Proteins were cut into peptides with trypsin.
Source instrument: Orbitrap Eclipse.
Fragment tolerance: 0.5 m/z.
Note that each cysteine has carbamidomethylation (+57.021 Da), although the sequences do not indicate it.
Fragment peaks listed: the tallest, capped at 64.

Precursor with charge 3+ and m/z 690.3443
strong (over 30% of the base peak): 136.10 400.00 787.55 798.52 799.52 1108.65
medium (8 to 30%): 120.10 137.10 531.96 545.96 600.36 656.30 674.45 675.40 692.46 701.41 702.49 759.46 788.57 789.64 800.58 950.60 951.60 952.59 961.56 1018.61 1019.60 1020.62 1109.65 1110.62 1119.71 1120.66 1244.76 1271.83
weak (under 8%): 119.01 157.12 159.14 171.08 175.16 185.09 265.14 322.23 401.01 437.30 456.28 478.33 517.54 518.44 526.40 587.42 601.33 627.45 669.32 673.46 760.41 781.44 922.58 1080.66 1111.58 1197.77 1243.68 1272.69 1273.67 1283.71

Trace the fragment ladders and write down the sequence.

The precursor's neutral mass is 2068.011 Da, given m/z 690.3443 and charge 3+.

y ions: C-terminus first, starting mass water plus a proton (19.018):
y1 175.16: +156.14 = R
y3 437.30: +262.14 = a gap that could be D + F, or D + M(+15.99), or M + M, or V + Y
y4 600.36: +163.06 = Y
y5 701.41: +101.05 = T
y6 798.52: +97.11 = P
y7 961.56: +163.04 = Y
y8 1018.61: +57.05 = G
y9 1119.71: +101.10 = T
The last y ion falls 949.31 short of MH+, which corresponds to a gap, left open

b fragments, read from the N-terminus, starting with one proton (1.007):
b 456.28: +455.27 = a gap, left open
b 587.42: +131.14 = M
b 674.45: +87.03 = S
b 787.55: +113.10 = L/I
b 950.60: +163.05 = Y
b 1108.65: +158.05 = a gap that could be A + S, or G + T
b 1271.83: +163.18 = Y

Putting the steps together: [455.27]MSLYTGYPTY[262.14]R. This is not a full sequence. L = Leu or Ile.

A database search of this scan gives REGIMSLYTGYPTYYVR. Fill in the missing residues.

455.27 = REGI (calculated 455.249)
262.14 = YV (calculated 262.132)
Whole peptide: calculated 2068.009 Da, measured 2068.011.

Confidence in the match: very strong, 99%
Ion assignments: {"136.10": "immonium Y", "157.12": "y(1)-H2O", "175.16": "y(1)", "400.00": "y(6)^2+", "437.30": "y(3)", "456.28": "b(4)", "517.54": "b(9)-H2O^2+", "526.40": "b(9)^2+", "545.96": "b(10)-H2O^2+", "587.42": "b(5)", "600.36": "y(4)", "601.33": "y(4) iso1", "627.45": "b(11)-H2O^2+", "674.45": "b(6)", "675.40": "b(6) iso1", "701.41": "y(5)", "759.46": "a(7)", "781.44": "y(6)-NH3", "787.55": "b(7)", "788.57": "b(7) iso1", "798.52": "y(6)", "799.52": "y(6) iso1", "950.60": "b(8)", "951.60": "b(8) iso1", "961.56": "y(7)", "1018.61": "y(8)", "1019.60": "y(8) iso1", "1108.65": "b(10)", "1109.65": "b(10) iso1", "1119.71": "y(9)", "1120.66": "y(9) iso1", "1271.83": "b(11)", "1272.69": "b(11) iso1"}